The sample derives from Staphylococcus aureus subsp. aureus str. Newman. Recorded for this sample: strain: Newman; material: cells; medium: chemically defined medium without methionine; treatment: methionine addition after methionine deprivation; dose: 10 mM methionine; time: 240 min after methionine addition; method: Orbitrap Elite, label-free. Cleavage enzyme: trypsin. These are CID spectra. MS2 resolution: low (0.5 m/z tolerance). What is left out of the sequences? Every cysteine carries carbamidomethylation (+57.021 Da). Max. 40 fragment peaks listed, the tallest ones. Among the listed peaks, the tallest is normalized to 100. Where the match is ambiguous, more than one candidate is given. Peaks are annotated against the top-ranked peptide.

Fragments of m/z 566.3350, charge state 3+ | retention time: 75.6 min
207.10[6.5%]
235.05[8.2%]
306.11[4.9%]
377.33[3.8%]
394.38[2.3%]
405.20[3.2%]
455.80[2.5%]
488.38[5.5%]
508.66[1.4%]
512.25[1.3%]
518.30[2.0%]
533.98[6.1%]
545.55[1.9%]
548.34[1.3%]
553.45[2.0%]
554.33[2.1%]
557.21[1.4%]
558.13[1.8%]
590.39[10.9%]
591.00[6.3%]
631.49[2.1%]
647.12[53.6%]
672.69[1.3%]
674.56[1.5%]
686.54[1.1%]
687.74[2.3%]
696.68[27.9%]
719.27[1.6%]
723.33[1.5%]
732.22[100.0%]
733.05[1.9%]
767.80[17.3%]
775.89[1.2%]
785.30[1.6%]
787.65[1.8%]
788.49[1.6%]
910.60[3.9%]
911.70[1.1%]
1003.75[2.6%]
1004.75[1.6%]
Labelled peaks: 910.60 [y8], 455.80 [y8^2+], 533.98 [y9^2+], 590.39 [y10^2+], 647.12 [y11^2+], 696.68 [y12^2+], 732.22 [y13^2+], 488.38 [y13^3+], 767.80 [y14^2+], 235.05 [b2], 306.11 [b3], 405.20 [b4], 631.49 [b6], 394.38 [b7^2+], 207.10 [a2], 377.33 [a4], 911.70 [y8 isotope]
Candidate peptides:
1) YAAVLLRPFLTHAPK	high
Mods: none
Formula: C82H129N21O18
Calculated monoisotopic mass: 1695.9824 Da
Precursor mass error: +0.4 ppm
Cleavages seen: 7 of 14
Source protein: Methionine--tRNA ligase (metG, P67578)
Measured neutral mass: 1695.983 Da
Residues whose order the peaks leave open: P8-K15